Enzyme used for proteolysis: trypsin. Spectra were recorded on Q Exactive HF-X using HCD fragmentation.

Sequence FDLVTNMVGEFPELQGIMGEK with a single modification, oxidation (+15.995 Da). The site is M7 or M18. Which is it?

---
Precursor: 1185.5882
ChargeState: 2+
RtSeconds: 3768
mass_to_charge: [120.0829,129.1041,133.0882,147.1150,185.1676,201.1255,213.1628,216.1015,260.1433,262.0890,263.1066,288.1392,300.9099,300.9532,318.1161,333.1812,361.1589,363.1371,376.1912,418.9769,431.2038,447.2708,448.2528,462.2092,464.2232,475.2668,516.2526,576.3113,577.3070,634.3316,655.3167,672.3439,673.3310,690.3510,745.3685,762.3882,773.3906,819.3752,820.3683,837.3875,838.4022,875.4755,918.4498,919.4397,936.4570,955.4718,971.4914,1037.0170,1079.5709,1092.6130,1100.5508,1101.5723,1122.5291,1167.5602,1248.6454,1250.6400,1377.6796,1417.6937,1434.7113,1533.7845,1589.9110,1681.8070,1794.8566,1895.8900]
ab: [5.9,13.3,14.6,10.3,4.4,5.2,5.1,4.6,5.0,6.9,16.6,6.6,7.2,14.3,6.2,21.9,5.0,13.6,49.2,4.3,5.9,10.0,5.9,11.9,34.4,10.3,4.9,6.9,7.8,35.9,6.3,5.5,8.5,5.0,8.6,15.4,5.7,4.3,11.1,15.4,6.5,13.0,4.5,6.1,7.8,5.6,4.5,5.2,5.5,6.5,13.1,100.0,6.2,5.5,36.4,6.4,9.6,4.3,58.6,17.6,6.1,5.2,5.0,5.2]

y10 at 1101.5723, y11 at 1248.6454 and y13 at 1434.7113 can be matched with the modification on M7, but not with it on M18. The modification lies on M7, hence FDLVTNM(ox)VGEFPELQGIMGEK.

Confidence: very high
Ion assignments:
  120.0829 immonium F
  129.1041 y1-H2O
  147.1150 y1
  185.1676 LV-CO internal
  201.1255 VT internal
  213.1628 LV internal
  216.1015 TN internal
  262.0890 NM(ox) internal
  263.1066 b2
  318.1161 MGE internal
  333.1812 y3
  361.1589 NM(ox)V internal
  363.1371 TNM(ox) internal
  376.1912 b3
  431.2038 IMGE internal
  462.2092 VTNM(ox) internal
  464.2232 y4
  475.2668 b4
  576.3113 b5
  577.3070 y5
  634.3316 y6
  672.3439 b6-H2O
  673.3310 b6-NH3
  690.3510 b6
  745.3685 y7-NH3
  762.3882 y7
  773.3906 b7-CH4SO
  819.3752 b7-H2O
  820.3683 b7-NH3
  837.3875 b7
  875.4755 y8
  918.4498 b8-H2O
  919.4397 b8-NH3
  936.4570 b8
  1101.5723 y10
  1122.5291 b10
  1248.6454 y11
  1377.6796 y12
  1417.6937 y13-NH3
  1434.7113 y13
  1533.7845 y14
  1794.8566 y16
  1895.8900 y17